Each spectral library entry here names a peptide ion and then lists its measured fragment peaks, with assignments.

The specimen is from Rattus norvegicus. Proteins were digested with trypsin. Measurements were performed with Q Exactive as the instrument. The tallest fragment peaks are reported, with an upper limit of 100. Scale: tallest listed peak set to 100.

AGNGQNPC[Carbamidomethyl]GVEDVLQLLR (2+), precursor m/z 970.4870
(136.07 2)
(151.92 2)
(172.07 2) [GN internal]
(175.12 5) [y1]
(181.06 3)
(186.09 2) [GQ internal]
(187.14 2)
(197.13 1)
(199.18 1)
(215.14 3)
(226.08 2) [b3-NH3]
(229.09 2) [GNG internal]
(238.53 3)
(243.11 2) [b3]
(258.09 2) [PC[Carbamidomethyl] internal]
(283.11 2) [b4-NH3]
(288.20 3) [y2]
(300.13 7) [b4]
(315.11 1) [PC[Carbamidomethyl]G internal]
(317.16 2)
(340.12 2)
(366.14 2)
(380.12 1)
(394.14 3)
(401.29 3) [y3]
(410.18 3) [b5-H2O]
(411.16 5) [b5-NH3]
(414.18 3) [PC[Carbamidomethyl]GV internal]
(428.19 3) [b5]
(463.16 5)
(480.18 3)
(491.15 5)
(507.20 3)
(508.18 5)
(511.84 1)
(524.22 3) [b6-H2O]
(525.21 8) [b6-NH3]
(529.34 4) [y4]
(542.23 7) [b6]
(642.43 6) [y5]
(658.26 2)
(741.50 8) [y6]
(828.35 1)
(856.53 8) [y7]
(985.57 11) [y8]
(1084.64 5) [y9]
(1141.66 18) [y10]
(1205.10 1)
(1301.68 8) [y11]
(1304.18 1)
(1381.71 2) [y12-NH3]
(1398.74 100) [y12]
(1512.78 19) [y13]
(1939.94 3)
Assignment confidence: 99%

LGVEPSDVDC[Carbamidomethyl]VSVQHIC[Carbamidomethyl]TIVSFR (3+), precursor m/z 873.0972
(185.09 2) [PS internal]
(201.12 2) [VE-CO internal]
(203.07 1) [SD internal]
(225.16 5)
(229.12 4) [VE internal]
(236.59 1)
(270.18 14) [b3]
(276.06 1) [DC[Carbamidomethyl] internal]
(282.11 2) [PSD-H2O internal]
(284.12 1)
(286.14 5) [GVE internal]
(288.20 1)
(300.12 8) [PSD internal]
(322.19 1) [y2]
(336.19 1)
(371.23 7) [a4]
(375.13 2) [VDC[Carbamidomethyl] internal]
(399.23 9) [b4]
(409.22 6) [y3]
(411.15 4)
(444.16 1)
(482.23 2)
(508.29 4) [y4]
(510.22 2)
(514.21 6) [PSDVD internal]
(630.83 1) [y10^2]
(674.25 2) [PSDVDC[Carbamidomethyl] internal]
(680.36 1) [y11^2]
(682.30 2)
(722.42 4) [y6]
(745.32 2)
(858.43 1)
(860.35 2)
(882.45 17) [y7]
(933.43 1)
(995.53 12) [y8]
(1053.00 1) [y18-NH3^2]
(1087.47 1)
(1132.59 23) [y9]
(1224.53 4)
(1243.61 3) [y10-NH3]
(1260.65 15) [y10]
(1337.60 2)
(1359.71 6) [y11]
(1446.75 35) [y12]
(1545.69 9)
(1705.83 5) [y14]
(1810.83 1)
(1820.87 25) [y15]
(1836.30 2)
(1862.10 4)
(1919.94 13) [y16]
(2034.97 9) [y17]
(2122.00 17) [y18]
(2153.02 4)
(2201.03 9) [y19-H2O]
(2219.05 100) [y19]
(2329.09 9)
(2348.07 6) [y20]
(2505.19 2)
(2534.26 2)
(2558.27 14)
(2616.29 35)
Assignment confidence: 99%

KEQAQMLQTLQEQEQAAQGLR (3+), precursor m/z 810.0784
(169.13 5)
(171.11 7)
(175.12 29) [y1]
(185.09 6) [b3-NH3^2]
(187.14 14) [TL-CO internal]
(195.11 10)
(200.10 7) [QA internal]
(212.10 16) [QT-H2O internal]
(213.09 8)
(215.14 10) [TL internal]
(226.15 6)
(230.11 11) [QT internal]
(240.10 21) [EQ-H2O internal]
(241.08 11)
(242.15 21) [LQ internal]
(244.17 20)
(257.12 8) [AQG internal]
(258.11 27) [EQ internal]
(272.17 4)
(278.11 5)
(288.20 7) [y2]
(299.17 9) [QGL internal]
(311.14 11)
(325.19 4) [LQT-H2O internal]
(328.16 6) [QAQ internal]
(343.20 10) [LQT internal]
(345.22 49) [y3]
(356.19 12)
(368.15 4) [QEQ-H2O internal]
(369.14 12)
(377.15 7)
(386.17 14) [QEQ internal]
(389.15 4)
(455.26 22)
(457.24 6) [b4]
(472.24 4)
(473.28 33) [y4]
(479.24 5) [b8^2]
(507.26 5)
(515.21 4) [QEQE internal]
(531.32 8)
(544.32 65) [y5]
(558.29 8)
(564.81 4)
(568.27 7) [b5-NH3]
(572.28 4)
(577.80 7) [b10-NH3^2]
(580.32 4)
(584.28 5)
(585.30 25) [b5]
(604.30 5)
(615.36 79) [y6]
(656.34 5)
(679.39 5)
(701.35 16)
(714.86 7) [b12^2]
(716.34 46) [b6]
(718.35 10)
(726.39 6) [y7-NH3]
(743.41 78) [y7]
(750.41 8)
(759.42 7)
(768.38 5)
(779.39 13)
(781.67 4)
(783.41 14)
(801.43 12)
(829.42 60) [b7]
(862.44 5)
(872.46 84) [y8]
(919.45 22)
(940.47 10) [b8-NH3]
(942.47 4)
(957.48 48) [b8]
(982.51 10) [y9-H2O]
(983.49 20) [y9-NH3]
(1000.52 77) [y9]
(1024.51 5)
(1040.51 40) [b9-H2O]
(1058.52 42) [b9]
(1111.55 32) [y10-H2O]
(1114.56 26)
(1127.61 27)
(1129.56 100) [y10]
(1153.60 16) [b10-H2O]
(1157.61 6)
(1171.61 59) [b10]
(1239.62 6) [y11-H2O]
(1240.60 38) [y11-NH3]
(1257.62 87) [y11]
(1287.62 27)
(1299.67 13) [b11]
(1370.71 15) [y12]
(1428.69 11)
(1471.73 11) [y13]
(1560.26 31)
(1587.30 20)
(1812.84 17)
(1833.37 11)
(1858.91 16)
Assignment confidence: 99%

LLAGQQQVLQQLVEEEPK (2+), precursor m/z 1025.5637
(146.09 8)
(147.11 9) [y1]
(175.12 5)
(185.13 5) [LA internal]
(186.09 11) [GQ internal]
(199.18 53) [a2]
(213.09 22)
(226.15 9) [y2-H2O]
(227.18 63) [b2]
(239.11 8)
(240.10 16)
(242.15 14) [LQ internal]
(244.17 80) [y2]
(257.12 55) [QQ internal]
(259.09 14) [EE internal]
(274.15 6)
(297.12 7)
(298.21 15) [b3]
(314.14 9) [GQQ internal]
(325.19 6)
(326.17 6)
(339.17 12)
(341.22 10) [QVL internal]
(353.18 8)
(355.20 40) [y3-H2O]
(368.15 15)
(370.21 29) [LQQ internal]
(372.26 6)
(373.21 9) [y3]
(376.15 5)
(385.18 18) [QQQ internal]
(402.21 5)
(424.26 5)
(425.18 5)
(438.27 6)
(442.20 4) [GQQQ internal]
(452.25 24)
(455.30 8) [a5]
(466.27 10) [b5-NH3]
(469.28 10) [QQVL internal]
(483.29 21) [b5]
(496.22 5)
(498.27 8)
(502.25 23) [y4]
(513.24 5)
(519.25 16)
(541.27 6) [y9-H2O^2]
(563.28 5)
(566.33 6)
(580.31 16)
(582.36 11)
(584.26 9)
(594.33 10) [b6-NH3]
(597.34 9)
(611.35 15) [b6]
(613.28 9) [y5-H2O]
(628.38 5)
(631.29 52) [y5]
(634.28 6)
(683.32 7)
(693.39 11)
(708.37 12)
(710.43 7)
(722.38 5) [b7-NH3]
(725.39 12)
(730.36 33) [y6]
(739.41 9) [b7]
(747.36 6)
(810.49 6) [a8]
(821.46 13) [b8-NH3]
(838.48 25) [b8]
(843.44 27) [y7]
(848.41 5)
(849.41 13)
(954.48 13) [y8-NH3]
(959.45 7)
(969.49 7)
(971.51 37) [y8]
(977.47 17)
(1075.54 12)
(1077.55 11)
(1082.54 21) [y9-NH3]
(1099.56 44) [y9]
(1177.60 8)
(1195.62 8) [y10-NH3]
(1205.58 19)
(1212.65 100) [y10]
(1311.71 51) [y11]
(1334.62 15)
(1422.74 18) [y12-NH3]
(1439.77 46) [y12]
(1447.71 10)
(1532.83 13)
(1550.82 26) [y13-NH3]
(1563.73 9)
(1567.83 32) [y13]
(1659.79 62)
(1695.84 6)
(1752.88 10)
(1823.88 18)
Assignment confidence: 99%